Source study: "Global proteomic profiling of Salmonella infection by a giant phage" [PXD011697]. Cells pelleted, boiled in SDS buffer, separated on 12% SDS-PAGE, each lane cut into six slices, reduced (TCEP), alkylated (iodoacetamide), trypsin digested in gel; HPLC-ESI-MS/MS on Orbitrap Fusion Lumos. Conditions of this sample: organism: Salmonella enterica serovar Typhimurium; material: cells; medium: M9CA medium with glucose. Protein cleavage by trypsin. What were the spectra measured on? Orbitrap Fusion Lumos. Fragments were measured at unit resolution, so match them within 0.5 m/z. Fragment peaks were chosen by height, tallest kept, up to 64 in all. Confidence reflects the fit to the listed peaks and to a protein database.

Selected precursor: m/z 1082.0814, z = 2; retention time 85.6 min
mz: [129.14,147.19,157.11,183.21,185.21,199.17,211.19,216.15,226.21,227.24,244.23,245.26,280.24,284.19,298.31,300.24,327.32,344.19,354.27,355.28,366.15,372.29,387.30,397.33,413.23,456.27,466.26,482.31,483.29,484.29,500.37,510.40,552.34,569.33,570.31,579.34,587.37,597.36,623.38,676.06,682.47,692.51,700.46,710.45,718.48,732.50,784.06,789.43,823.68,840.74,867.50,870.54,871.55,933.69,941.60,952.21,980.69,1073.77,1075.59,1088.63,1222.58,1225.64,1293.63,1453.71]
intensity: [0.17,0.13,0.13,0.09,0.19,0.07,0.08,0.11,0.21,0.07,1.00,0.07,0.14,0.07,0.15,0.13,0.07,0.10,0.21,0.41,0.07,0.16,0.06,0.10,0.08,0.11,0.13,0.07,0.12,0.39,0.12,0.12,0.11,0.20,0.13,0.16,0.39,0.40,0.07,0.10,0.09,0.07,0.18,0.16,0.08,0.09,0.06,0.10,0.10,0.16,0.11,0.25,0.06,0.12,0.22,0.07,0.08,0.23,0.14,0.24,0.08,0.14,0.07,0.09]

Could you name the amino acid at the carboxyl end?
Residue: lysine (K).

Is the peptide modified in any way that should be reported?
No.

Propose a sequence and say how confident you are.
- SPIGELINNHFAGLISQQPK (0.99)

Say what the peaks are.
y1-H2O 129.14, y1 147.19, a2 157.11, b2 185.21, y2-H2O 226.21, y2 244.23, b3-H2O 280.24, b3 298.31, a4 327.32, y3-H2O 354.27, b4 355.28, y3 372.29, a5 456.27, b5-H2O 466.26, y4-H2O 482.31, y4-NH3 483.29, b5 484.29, y4 500.37, y5-H2O or a6 569.33, b6-H2O 579.34, y5 587.37, b6 597.36, b13 2+ 676.06, a7 or y6-H2O 682.47, b7-H2O 692.51, y6 700.46, b7 710.45, b14 2+ 732.50, y14 2+ 784.06, y15 2+ 840.74, y8 870.54, y8 isotope 871.55, y17 2+ 933.69, y9 941.60, b10 1075.59, y10 1088.63, b11 1222.58, y11 1225.64, b12 1293.63, y13 1453.71

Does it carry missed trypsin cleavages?
It has none.